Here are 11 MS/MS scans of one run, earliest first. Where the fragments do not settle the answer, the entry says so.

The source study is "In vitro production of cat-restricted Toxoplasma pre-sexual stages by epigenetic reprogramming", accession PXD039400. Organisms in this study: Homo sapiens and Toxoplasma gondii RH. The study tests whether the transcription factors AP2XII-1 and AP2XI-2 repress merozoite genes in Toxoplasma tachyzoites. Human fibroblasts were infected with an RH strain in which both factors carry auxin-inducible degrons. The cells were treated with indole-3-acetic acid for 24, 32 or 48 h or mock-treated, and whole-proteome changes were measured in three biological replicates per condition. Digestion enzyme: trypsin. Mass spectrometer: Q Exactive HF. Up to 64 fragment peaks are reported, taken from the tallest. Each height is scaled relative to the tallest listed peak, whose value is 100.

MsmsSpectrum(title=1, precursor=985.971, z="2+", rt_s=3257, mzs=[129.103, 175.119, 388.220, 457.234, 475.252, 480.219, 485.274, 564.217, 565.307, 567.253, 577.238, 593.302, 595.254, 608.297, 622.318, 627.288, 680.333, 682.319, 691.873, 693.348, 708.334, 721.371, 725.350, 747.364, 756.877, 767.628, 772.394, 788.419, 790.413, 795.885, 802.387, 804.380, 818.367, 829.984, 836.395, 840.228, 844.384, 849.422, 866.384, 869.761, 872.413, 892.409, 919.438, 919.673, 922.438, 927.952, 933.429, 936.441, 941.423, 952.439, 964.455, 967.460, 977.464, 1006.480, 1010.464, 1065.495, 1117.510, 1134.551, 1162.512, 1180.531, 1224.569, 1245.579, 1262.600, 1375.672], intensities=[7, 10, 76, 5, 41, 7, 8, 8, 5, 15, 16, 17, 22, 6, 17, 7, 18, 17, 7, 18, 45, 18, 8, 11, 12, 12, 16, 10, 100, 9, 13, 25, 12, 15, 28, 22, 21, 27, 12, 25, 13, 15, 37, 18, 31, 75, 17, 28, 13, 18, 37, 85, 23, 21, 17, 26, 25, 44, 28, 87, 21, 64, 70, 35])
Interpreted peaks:
* 388.220 = y4
* 475.252 = y5
* 622.318 = y6
* 693.348 = y7
* 790.413 = y8
* 919.438 = y9
* 1006.480 = y10
* 1134.551 = y11
* 1262.600 = y12
* 1375.672 = y13
* 756.877 = y14 2+
* 927.952 = y18 2+
* 595.254 = b6
* 708.334 = b7
* 836.395 = b8
* 964.455 = b9
* 1180.531 = b11
* 129.103 = y1-H2O
* 457.234 = y5-H2O
* 772.394 = y8-H2O
* 1117.510 = y11-NH3
* 1245.579 = y12-NH3
* 577.238 = b6-H2O
* 818.367 = b8-H2O
* 1162.512 = b11-H2O
* 567.253 = a6
* 680.333 = a7
* 480.219 = int(PSASH)
* 593.302 = int(PSASHL)
Best hit: DPSASHLQQSEPAFSPGSK isolated at M+1
Conf.: confident
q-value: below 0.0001

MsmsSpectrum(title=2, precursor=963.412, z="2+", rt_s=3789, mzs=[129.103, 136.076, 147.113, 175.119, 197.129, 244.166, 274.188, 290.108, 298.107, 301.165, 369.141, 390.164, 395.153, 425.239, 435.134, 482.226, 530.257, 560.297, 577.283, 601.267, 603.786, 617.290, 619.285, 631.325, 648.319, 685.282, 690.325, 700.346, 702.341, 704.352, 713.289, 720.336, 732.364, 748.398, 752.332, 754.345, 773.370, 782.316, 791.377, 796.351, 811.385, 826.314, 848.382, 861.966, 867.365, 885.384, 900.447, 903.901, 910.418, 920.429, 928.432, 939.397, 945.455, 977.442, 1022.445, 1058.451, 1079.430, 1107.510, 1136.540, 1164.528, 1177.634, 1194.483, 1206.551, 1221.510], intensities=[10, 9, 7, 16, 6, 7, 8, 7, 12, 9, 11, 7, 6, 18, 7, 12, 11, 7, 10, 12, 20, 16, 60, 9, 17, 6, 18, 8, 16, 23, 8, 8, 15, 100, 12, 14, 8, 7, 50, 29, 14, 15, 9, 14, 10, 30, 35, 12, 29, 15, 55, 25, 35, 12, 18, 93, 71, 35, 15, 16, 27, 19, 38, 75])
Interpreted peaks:
* 147.113 = y1
* 577.283 = y5
* 648.319 = y6
* 811.385 = y7
* 1058.451 = y9
* 1221.510 = y10
* 129.103 = y1-H2O
* 136.076 = imm(Y)
Best hit: GKDC(+57.02)EIYSC(+57.02)YASDDLK isolated at M+2
Conf.: likely

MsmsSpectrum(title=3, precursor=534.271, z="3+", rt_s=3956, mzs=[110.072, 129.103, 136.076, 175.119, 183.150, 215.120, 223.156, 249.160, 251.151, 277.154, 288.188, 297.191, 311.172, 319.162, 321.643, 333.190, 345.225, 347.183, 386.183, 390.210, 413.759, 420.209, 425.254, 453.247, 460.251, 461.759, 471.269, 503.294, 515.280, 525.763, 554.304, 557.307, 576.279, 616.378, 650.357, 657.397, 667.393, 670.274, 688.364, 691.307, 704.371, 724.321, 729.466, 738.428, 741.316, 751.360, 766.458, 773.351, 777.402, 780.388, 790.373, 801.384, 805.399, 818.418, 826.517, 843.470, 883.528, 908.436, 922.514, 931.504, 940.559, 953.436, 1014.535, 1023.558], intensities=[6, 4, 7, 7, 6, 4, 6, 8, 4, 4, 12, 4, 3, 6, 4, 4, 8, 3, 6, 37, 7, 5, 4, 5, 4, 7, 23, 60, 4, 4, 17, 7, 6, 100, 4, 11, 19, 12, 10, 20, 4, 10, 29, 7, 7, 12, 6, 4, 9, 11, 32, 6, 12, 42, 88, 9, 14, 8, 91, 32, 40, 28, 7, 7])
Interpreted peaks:
* 175.119 = y1
* 554.304 = y4
* 667.393 = y5
* 738.428 = y6
* 922.514 = y8
* 461.759 = y8 2+
* 1023.558 = y9
* 650.357 = y5-NH3
* 453.247 = y8-NH3 2+
* 110.072 = imm(H)
* 136.076 = imm(Y)
Best hit: PSTEYTPSALHELR
Conf.: likely

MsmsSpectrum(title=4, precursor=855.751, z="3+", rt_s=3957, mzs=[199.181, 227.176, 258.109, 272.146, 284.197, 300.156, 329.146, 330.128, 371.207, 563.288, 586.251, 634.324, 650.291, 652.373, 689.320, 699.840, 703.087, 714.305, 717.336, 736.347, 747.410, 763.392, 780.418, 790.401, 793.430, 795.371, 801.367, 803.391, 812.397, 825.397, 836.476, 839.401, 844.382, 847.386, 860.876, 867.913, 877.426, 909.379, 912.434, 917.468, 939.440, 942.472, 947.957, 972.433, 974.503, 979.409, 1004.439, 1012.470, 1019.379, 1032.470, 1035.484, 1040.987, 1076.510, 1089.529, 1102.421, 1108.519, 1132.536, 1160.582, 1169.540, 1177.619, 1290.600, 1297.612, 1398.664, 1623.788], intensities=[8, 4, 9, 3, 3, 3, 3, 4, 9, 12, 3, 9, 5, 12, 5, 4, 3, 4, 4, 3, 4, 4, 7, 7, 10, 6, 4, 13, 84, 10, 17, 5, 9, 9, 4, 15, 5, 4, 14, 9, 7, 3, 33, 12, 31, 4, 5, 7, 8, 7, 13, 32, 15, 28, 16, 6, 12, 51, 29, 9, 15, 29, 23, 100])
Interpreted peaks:
* 652.373 = y6
* 780.418 = y7
* 917.468 = y8
* 974.503 = y9
* 1089.529 = y10
* 1160.582 = y11
* 1297.612 = y12
* 1398.664 = y13
* 699.840 = y13 2+
* 1623.788 = y15
* 812.397 = y15 2+
* 912.434 = y17 2+
* 947.957 = y18 2+
* 1012.470 = y19 2+
* 1040.987 = y20 2+
* 1076.510 = y21 2+
* 1169.540 = y23 2+
* 227.176 = b2
* 284.197 = b3
* 763.392 = y7-NH3
* 803.391 = y15-H2O 2+
* 867.913 = y16-H2O 2+
* 939.440 = y18-NH3 2+
* 1032.470 = y20-NH3 2+
* 199.181 = a2
* 258.109 = int(GEA)
* 300.156 = int(LGE)
* 329.146 = int(AGEA)
* 650.291 = int(PQTHAD)
Best hit: LLGEAGEAAEPQTHADGHQSGFLTK isolated at M+1
Conf.: confident
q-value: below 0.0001

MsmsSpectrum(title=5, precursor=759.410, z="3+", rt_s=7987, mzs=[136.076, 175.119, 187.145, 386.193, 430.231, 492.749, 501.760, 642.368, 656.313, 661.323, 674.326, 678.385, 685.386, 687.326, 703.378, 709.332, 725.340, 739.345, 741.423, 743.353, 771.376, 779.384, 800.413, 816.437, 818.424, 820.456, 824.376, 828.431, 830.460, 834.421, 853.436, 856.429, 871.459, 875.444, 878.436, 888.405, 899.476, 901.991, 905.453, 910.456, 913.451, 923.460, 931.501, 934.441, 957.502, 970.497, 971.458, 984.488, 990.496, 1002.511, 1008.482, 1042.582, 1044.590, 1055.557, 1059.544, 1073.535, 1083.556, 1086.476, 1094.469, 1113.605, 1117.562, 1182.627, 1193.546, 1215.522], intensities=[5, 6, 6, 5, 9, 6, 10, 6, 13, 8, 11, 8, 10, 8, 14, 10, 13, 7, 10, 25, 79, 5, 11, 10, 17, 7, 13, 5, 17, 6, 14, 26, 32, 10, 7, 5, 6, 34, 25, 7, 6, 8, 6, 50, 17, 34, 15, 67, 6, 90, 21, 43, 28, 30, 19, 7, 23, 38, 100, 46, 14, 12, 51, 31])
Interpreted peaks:
* 818.424 = y7
* 905.453 = y8
* 1002.511 = y9
* 501.760 = y9 2+
* 1044.590 = b10
* 685.386 = b13 2+
* 800.413 = y7-H2O
* 984.488 = y9-H2O
* 492.749 = y9-H2O 2+
* 771.376 = y14-H2O 2+
* 828.431 = b16-NH3 2+
* 1055.557 = b20-H2O 2+
* 187.145 = a2
Best hit: TLTGKTITLDVEPSDTIENVK isolated at M+2
Conf.: possible

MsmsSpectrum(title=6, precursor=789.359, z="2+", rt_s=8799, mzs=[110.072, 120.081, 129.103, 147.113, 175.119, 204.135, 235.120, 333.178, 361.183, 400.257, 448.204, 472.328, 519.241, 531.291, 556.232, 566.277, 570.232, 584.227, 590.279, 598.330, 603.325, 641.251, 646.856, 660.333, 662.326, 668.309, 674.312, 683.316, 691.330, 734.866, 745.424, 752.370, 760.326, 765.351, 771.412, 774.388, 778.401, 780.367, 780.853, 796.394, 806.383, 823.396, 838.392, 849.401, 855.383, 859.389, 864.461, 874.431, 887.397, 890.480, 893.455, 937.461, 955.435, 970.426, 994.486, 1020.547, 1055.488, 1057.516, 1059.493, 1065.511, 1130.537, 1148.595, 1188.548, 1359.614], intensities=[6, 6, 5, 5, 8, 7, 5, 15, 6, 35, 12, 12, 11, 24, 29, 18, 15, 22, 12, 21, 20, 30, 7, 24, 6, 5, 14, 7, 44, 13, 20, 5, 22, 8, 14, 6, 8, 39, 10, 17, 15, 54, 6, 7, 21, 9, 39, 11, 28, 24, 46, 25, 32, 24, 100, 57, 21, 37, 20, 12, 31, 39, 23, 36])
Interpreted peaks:
* 147.113 = y1
* 333.178 = y3
* 448.204 = y4
* 519.241 = y5
* 590.279 = y6
* 691.330 = y7
* 937.461 = y9
* 994.486 = y10
* 566.277 = y11 2+
* 584.227 = b5
* 641.251 = b6
* 887.397 = b8
* 129.103 = y1-H2O
* 970.426 = b9-H2O
* 556.232 = a5
* 859.389 = a8
* 780.853 = precursor-NH3 2+
* 110.072 = imm(H)
* 120.081 = imm(F)
Best hit: C(+39.99)VFGHGFVTAADGEK
Conf.: likely

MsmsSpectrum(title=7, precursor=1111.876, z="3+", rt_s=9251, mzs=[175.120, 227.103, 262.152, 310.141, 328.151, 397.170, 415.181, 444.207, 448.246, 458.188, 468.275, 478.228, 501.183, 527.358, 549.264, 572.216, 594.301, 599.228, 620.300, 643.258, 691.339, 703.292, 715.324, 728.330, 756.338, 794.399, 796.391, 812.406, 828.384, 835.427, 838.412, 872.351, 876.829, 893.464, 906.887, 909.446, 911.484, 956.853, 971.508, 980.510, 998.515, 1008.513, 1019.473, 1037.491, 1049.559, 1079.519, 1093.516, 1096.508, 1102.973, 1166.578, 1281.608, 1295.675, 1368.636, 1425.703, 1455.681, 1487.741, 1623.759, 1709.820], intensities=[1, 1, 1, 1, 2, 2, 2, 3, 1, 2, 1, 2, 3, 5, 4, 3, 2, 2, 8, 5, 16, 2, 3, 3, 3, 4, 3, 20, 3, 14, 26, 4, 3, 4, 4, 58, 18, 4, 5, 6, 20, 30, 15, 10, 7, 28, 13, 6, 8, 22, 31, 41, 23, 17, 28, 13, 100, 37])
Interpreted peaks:
* 175.120 = y1
* 262.152 = y2
* 478.228 = y4
* 549.264 = y5
* 620.300 = y6
* 691.339 = y7
* 838.412 = y8
* 909.446 = y9
* 1008.513 = y10
* 1166.578 = y12
* 1281.608 = y13
* 1368.636 = y14
* 1455.681 = y15
* 728.330 = y15 2+
* 1623.759 = y17
* 1019.473 = y21 2+
* 444.207 = b4
* 812.406 = b8
* 911.484 = b9
* 998.515 = b10
* 1295.675 = b13
* 794.399 = b8-H2O
* 893.464 = b9-H2O
* 980.510 = b10-H2O
* 227.103 = int(PE)
* 310.141 = int(PET-H2O)
* 328.151 = int(PET)
* 415.181 = int(PETS)
* 458.188 = int(PASSD)
Best hit: KEDAPGTIVSPSLPETSPASSDSAVAFAAASESR isolated at M+1
Conf.: confident
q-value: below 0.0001

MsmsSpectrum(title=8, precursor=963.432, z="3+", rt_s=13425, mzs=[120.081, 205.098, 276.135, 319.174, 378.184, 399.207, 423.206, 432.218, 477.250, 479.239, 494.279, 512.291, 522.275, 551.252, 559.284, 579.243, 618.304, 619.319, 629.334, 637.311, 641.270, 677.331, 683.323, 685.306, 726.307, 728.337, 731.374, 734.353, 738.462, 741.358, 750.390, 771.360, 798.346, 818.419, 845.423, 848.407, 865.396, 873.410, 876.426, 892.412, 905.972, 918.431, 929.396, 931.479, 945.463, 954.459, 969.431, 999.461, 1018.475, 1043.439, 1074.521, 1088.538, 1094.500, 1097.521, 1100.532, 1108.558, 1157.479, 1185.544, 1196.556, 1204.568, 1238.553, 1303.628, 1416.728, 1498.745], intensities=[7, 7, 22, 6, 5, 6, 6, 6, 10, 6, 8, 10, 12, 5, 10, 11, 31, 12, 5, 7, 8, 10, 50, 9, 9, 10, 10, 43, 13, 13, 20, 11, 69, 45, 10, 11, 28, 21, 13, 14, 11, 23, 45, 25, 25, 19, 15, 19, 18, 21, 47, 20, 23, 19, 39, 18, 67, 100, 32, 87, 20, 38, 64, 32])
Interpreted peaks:
* 479.239 = y5
* 683.323 = y7
* 798.346 = y8
* 929.396 = y9
* 1043.439 = y10
* 1157.479 = y11
* 579.243 = y11 2+
* 205.098 = b2
* 276.135 = b3
* 423.206 = b4
* 522.275 = b5
* 734.353 = y8-CH4SO
* 865.396 = y9-CH4SO
* 494.279 = a5
* 120.081 = imm(F)
Best hit: GFAFVSYDNVESAATAVNNMN(+0.98)GFM(+15.99)AGGK isolated at M+2
Conf.: possible

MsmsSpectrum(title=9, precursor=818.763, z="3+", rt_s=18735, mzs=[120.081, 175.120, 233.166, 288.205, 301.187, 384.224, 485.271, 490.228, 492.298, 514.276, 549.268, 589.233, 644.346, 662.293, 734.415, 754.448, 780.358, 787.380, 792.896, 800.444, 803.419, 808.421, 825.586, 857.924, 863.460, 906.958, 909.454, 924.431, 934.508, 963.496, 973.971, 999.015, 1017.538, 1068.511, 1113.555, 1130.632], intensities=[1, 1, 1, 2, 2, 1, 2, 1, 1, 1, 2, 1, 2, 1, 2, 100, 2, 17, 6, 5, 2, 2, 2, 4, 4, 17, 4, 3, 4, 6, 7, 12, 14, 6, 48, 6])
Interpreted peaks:
* 175.120 = y1
* 288.205 = y2
* 514.276 = y8 2+
* 792.896 = y13 2+
* 906.958 = y15 2+
* 963.496 = y16 2+
* 999.015 = y17 2+
* 1113.555 = y20 2+
Best hit: LLGGDALVEALEEDVERPEELR isolated at M+2
Conf.: probable
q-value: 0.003

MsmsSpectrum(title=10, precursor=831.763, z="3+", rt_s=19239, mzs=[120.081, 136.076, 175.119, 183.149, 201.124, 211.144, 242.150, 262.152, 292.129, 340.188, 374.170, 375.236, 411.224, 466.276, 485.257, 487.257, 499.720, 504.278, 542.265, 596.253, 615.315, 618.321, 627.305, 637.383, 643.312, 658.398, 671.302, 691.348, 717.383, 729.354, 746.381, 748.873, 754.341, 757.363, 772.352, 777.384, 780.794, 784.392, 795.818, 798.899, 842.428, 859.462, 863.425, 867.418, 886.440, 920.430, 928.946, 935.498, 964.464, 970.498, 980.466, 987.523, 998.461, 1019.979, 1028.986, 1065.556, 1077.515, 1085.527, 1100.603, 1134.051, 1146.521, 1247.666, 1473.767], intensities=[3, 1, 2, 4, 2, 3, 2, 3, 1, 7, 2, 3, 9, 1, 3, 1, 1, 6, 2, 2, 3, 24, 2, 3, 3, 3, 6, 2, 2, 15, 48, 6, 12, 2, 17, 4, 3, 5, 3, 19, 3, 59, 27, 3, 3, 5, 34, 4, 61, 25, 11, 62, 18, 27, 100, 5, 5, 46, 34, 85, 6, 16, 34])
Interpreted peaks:
* 175.119 = y1
* 262.152 = y2
* 375.236 = y3
* 504.278 = y4
* 618.321 = y5
* 746.381 = y6
* 859.462 = y7
* 987.523 = y8
* 1100.603 = y9
* 1247.666 = y10
* 1473.767 = y12
* 863.425 = y14 2+
* 928.946 = y15 2+
* 964.464 = y16 2+
* 1028.986 = y17 2+
* 1085.527 = y18 2+
* 1134.051 = y19 2+
* 487.257 = y4-NH3
* 729.354 = y6-NH3
* 970.498 = y8-NH3
* 485.257 = y8-H2O 2+
* 920.430 = y15-NH3 2+
* 1019.979 = y17-H2O 2+
* 183.149 = int(LP-CO)
* 201.124 = int(IS)
* 211.144 = int(LP)
* 242.150 = int(LQ)
* 340.188 = int(PLE)
* 374.170 = int(PEF)
* 411.224 = int(PLEA)
* 542.265 = int(PLEAM)
* 615.315 = int(PEFLQ)
* 120.081 = imm(F)
Best hit: LLPLEAMETPEFLQLQNEISR + a sodium ion in place of a proton (+21.982 Da) (site open)
Conf.: probable

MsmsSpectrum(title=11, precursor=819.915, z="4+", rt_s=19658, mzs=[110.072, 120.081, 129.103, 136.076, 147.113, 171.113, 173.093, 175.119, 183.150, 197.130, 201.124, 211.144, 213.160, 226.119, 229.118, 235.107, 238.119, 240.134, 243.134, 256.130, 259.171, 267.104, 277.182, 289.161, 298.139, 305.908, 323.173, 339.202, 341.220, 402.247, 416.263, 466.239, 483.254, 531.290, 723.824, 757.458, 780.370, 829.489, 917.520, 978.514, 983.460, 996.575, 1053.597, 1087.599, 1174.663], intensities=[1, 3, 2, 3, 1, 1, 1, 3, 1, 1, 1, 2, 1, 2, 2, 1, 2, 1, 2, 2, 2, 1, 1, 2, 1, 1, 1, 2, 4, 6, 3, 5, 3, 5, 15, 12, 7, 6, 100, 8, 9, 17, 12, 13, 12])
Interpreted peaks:
* 175.119 = y1
* 416.263 = y3
* 531.290 = y4
* 757.458 = y6
* 996.575 = y9
* 1053.597 = y10
* 983.460 = b9
* 723.824 = b14 2+
* 780.370 = b15 2+
* 226.119 = int(GPA)
* 240.134 = int(PAA)
* 110.072 = imm(H)
* 136.076 = imm(Y)
Best hit: DRGHGPYTVGGYGELVYAGLC(+57.02)GPAALLDQIR isolated at M+1
Conf.: probable
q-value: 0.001